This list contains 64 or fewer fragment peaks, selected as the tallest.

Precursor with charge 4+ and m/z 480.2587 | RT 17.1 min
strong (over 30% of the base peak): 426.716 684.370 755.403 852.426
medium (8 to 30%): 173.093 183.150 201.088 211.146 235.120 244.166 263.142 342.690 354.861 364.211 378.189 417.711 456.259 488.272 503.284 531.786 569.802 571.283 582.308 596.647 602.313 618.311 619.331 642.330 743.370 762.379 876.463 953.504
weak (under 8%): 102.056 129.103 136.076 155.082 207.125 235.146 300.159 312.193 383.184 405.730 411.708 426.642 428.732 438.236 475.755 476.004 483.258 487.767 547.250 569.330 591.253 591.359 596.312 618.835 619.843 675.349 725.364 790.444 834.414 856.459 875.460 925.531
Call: IGRIEDATPIPHDGTTPK
Certainty: confident, 99%
Alternative assignments: none
Intensity explained: 67%
Cleavages seen: 11 of 17
Source protein: Small ribosomal subunit protein uS11 (rps11, Q6LXM9)
Residues: 103-120
Neutral mass: 1917.006 Da
Peak labels:
* 244.166 = y2+
* 503.284 = y5+
* 618.311 = y6+
* 378.189 = y7++
* 852.426 = y8+
* 426.716 = y8++
* 483.258 = y9++
* 531.786 = y10++
* 354.861 = y10+++
* 582.308 = y11++
* 675.349 = y13++
* 602.313 = y17+++
* 684.370 = b6+
* 342.690 = b6++
* 755.403 = b7+
* 856.459 = b8+
* 428.732 = b8++
* 953.504 = b9+
* 129.103 = y1-H2O+
* 834.414 = y8-H2O+
* 417.711 = y8-H2O++
* 475.755 = precursor-H2O++++
* 476.004 = precursor-NH3++++
* 155.082 = int. AT-H2O
* 173.093 = int. AT
* 183.150 = int. PI-CO
* 207.125 = int. PH-CO
* 211.146 = int. PI
* 235.120 = int. PH
* 312.193 = int. TPI
* 456.259 = int. GRIE
* 102.056 = Imm-E
Apparently also in the isolation window: AEVYVLSKEEGGR/3 at m/z 479.59, with b2+ 201.088, b3+ 300.159, y5+ 547.250, y7+ 762.379, y8+ 875.460

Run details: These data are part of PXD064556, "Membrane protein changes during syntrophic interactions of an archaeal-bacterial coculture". The study covers Nitratidesulfovibrio vulgaris str. Hildenborough and Methanococcus maripaludis S2. Recorded for this sample: material: whole cells; medium: CCMA medium, anaerobic, 37 °C; time: stationary phase. The digesting enzyme was trypsin. Acquisition details: instrument Orbitrap Exploris 480, fragmentation HCD.